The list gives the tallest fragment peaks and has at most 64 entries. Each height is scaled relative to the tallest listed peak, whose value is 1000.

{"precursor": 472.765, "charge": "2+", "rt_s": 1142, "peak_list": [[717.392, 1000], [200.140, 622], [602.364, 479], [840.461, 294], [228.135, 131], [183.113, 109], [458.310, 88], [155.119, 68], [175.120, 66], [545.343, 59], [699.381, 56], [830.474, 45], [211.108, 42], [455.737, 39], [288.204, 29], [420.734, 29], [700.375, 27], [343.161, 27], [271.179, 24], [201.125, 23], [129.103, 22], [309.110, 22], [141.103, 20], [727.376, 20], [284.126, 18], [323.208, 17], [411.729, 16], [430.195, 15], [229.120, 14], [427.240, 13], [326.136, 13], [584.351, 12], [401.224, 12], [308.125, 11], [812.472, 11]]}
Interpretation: NLDGSGIIR
Match confidence: 99%
PTMs: none
Chemical formula: C39H69N13O14
Theoretical neutral mass: 943.5087 Da
Protein match: DNA-directed RNA polymerase subunit beta (rpoB, Q727C7)
Position in protein: 863-871
Protein's organism: Nitratidesulfovibrio vulgaris
Measured neutral mass: 943.515 Da
Order taken from the database: G6-I7
Labelled peaks: {"175.120": "y1", "200.140": "a2", "201.125": "int(LD-CO)", "211.108": "b2-NH3", "228.135": "b2", "229.120": "int(LD)", "271.179": "y2-NH3", "288.204": "y2", "326.136": "b3-NH3", "343.161": "b3", "458.310": "y4", "545.343": "y5", "584.351": "y6-H2O", "602.364": "y6", "699.381": "y7-H2O", "717.392": "y7", "812.472": "y8-H2O", "830.474": "y8"}

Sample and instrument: The study covers Nitratidesulfovibrio vulgaris str. Hildenborough and Methanococcus maripaludis S2. Sample conditions: material: whole cells; medium: CCMA medium, anaerobic, 37 °C; time: stationary phase. The peptides come from proteins digested with trypsin. Acquired on Orbitrap Exploris 480 with HCD.